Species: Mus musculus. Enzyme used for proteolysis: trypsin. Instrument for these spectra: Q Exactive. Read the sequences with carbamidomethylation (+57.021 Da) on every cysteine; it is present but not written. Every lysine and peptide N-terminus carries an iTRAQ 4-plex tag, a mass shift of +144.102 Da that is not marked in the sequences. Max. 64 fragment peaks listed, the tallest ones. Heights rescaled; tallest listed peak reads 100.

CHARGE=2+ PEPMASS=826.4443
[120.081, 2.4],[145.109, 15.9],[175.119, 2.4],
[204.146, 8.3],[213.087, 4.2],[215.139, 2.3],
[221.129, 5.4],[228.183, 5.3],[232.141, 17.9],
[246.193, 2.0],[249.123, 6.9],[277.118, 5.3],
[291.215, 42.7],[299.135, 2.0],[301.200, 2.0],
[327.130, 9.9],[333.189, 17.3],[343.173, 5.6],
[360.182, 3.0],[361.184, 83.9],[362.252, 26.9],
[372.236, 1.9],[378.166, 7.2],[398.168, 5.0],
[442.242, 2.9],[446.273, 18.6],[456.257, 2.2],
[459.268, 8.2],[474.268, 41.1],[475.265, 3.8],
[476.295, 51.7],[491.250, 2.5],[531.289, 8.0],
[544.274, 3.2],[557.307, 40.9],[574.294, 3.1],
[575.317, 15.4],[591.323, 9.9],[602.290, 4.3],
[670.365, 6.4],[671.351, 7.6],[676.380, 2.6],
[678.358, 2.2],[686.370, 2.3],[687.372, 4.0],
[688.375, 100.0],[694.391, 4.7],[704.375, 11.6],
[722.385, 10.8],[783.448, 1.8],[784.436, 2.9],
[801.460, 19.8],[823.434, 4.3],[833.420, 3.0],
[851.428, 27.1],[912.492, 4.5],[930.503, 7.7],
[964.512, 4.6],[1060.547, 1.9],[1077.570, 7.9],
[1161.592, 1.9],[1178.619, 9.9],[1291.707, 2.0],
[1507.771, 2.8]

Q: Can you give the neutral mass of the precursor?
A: Neutral mass: 1650.874 Da; formula: (m/z − 1.00728) × 2.

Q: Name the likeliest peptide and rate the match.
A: SEITFELPDNAK
Estimated probability: 99%
Other candidates: none

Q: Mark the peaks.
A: 120.081 = imm(F), 145.109 = tag ion, 204.146 = a1, 213.087 = int PD, 215.139 = int IT, 221.129 = int TF-28, 232.141 = b1, 249.123 = int TF, 277.118 = int FE, 291.215 = y1, 327.130 = int PDN, 333.189 = a2, 343.173 = b2-18, 361.184 = b2, 362.252 = y2, 378.166 = int TFE, 398.168 = int PDNA, 446.273 = a3, 456.257 = b3-18, 459.268 = y3-17, 474.268 = b3, 476.295 = y3, 491.250 = int EITF, 557.307 = b4-18, 574.294 = y4-17, 575.317 = b4, 591.323 = y4, 670.365 = y5-18, 671.351 = y5-17, 688.375 = y5, 694.391 = a5, 704.375 = b5-18, 722.385 = b5, 783.448 = y6-18, 784.436 = y6-17, 801.460 = y6, 823.434 = a6, 833.420 = b6-18, 851.428 = b6, 912.492 = y7-18, 930.503 = y7, 964.512 = b7, 1060.547 = y8-17, 1077.570 = y8, 1161.592 = y9-17, 1178.619 = y9, 1291.707 = y10

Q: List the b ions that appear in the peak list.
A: b1, b2, b3, b4, b5, b6 and b7.

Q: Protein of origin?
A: Transmembrane emp24 domain-containing protein 7 (Tmed7, D3YZZ5), residues 35 to 46.

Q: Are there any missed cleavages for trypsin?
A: No, none.